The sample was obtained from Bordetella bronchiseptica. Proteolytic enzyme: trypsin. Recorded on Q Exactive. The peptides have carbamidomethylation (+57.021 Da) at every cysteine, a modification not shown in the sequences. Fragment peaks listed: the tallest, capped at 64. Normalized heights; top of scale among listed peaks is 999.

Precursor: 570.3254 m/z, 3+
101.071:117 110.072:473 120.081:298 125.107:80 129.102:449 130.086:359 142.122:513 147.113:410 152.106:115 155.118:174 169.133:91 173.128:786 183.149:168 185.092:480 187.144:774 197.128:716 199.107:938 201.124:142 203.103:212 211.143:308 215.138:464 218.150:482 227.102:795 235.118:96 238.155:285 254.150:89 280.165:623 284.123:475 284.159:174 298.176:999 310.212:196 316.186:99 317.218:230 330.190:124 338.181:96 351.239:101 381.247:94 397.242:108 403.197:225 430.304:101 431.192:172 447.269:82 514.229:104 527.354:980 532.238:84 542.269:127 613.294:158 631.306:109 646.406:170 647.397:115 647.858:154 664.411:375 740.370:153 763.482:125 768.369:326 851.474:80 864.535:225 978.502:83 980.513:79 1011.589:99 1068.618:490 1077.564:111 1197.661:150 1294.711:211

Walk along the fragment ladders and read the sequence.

Precursor: m/z 570.3254; charge: 3+; neutral mass: 1707.954 Da.

We read the y series from the C-terminus, starting from water plus a proton (19.018):
y1 147.113: +128.095 = K
y2 218.150: +71.037 = A
y3 317.218: +99.068 = V
y4 430.304: +113.086 = L/I
y5 527.354: +97.050 = P
y6 664.411: +137.057 = H
y7 763.482: +99.071 = V
y8 864.535: +101.053 = T
y9 1011.589: +147.054 = F
y10 1068.618: +57.029 = G
y11 1197.661: +129.043 = E
y12 1294.711: +97.050 = P
What remains between the final y ion and the whole peptide (MH+)? 414.25 = unidentified residues

Beginning at a proton (1.007), read the b ions from the N-terminus:
b2 215.138: +214.131 = a gap, perhaps L/I + T
b3 316.186: +101.048 = T

b 316.186 plus y 1294.711 differs from the neutral mass plus two protons by 99.07 = V

From these steps alone: [214.131 Da]TVPEGFTVHPLVAK. L is written for L/I.

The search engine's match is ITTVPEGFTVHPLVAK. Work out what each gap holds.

IT accounts for the 214.131 gap (calc. 214.132).
Calculated mass 1707.956 Da; observed 1707.954 Da.

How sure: 0.99
Assignments:
  110.07 immonium H
  120.08 immonium F
  129.10 y1-H2O
  130.09 y1-NH3
  147.11 y1
  183.15 PL-CO internal
  185.09 TT-H2O internal
  187.14 a2
  197.13 b2-H2O
  199.11 PE-CO internal
  201.12 y2-NH3
  203.10 TT internal
  211.14 PL internal
  215.14 b2
  218.15 y2
  227.10 PE internal
  235.12 HP internal
  284.12 PEG internal
  298.18 b3-H2O
  310.21 PLV internal
  316.19 b3
  317.22 y3
  338.18 TVH internal
  381.25 PLVA internal
  397.24 b4-H2O
  430.30 y4
  431.19 PEGF internal
  447.27 VHPL internal
  527.35 y5
  532.24 PEGFT internal
  631.31 PEGFTV internal
  647.86 y12^2+
  664.41 y6
  763.48 y7
  864.54 y8
  1011.59 y9
  1068.62 y10
  1197.66 y11
  1294.71 y12